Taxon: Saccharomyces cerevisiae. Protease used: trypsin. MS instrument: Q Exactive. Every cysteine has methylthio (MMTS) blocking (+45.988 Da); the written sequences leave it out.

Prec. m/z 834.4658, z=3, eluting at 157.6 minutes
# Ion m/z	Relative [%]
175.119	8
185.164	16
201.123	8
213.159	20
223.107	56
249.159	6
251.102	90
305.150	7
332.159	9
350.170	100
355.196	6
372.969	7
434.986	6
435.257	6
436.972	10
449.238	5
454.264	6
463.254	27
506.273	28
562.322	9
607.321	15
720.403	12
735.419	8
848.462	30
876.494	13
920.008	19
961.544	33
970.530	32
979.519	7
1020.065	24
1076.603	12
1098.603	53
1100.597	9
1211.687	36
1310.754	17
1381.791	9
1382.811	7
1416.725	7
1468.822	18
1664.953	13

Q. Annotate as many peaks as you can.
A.
* 175.119 = y1 +R
* 506.273 = y4 +PAY
* 607.321 = y5 +T
* 720.403 = y6 +L
* 848.462 = y7 +Q
* 961.544 = y8 +L
* 1098.603 = y9 +H
* 1211.687 = y10 +L
* 1310.754 = y11 +V
* 1381.791 = y12 +A
* 1468.822 = y13 +S
* 1664.953 = y15 +PV
* 876.494 = y16^2 +S
* 920.008 = y17^2 +S
* 970.530 = y18^2 +T
* 1020.065 = y19^2 +V
* 1076.603 = y20^2 +I
* 251.102 = b2 +SY
* 350.170 = b3 +V
* 463.254 = b4 +I
* 562.322 = b5 +V
* 332.159 = b3-H2O
* 223.107 = a2
* 435.257 = a4
* 185.164 = internal VI-CO
* 201.123 = internal VT
* 213.159 = internal VI
* 355.196 = internal PVSA
* 454.264 = internal PVSAV

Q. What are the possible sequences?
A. SYVIVTSSPVSAVLHLQLTPAYR, probability 99%

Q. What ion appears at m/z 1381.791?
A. Ion y12 is the peak at m/z 1381.791: the last 12 residues (AVLHLQLTPAYR), charge 1+.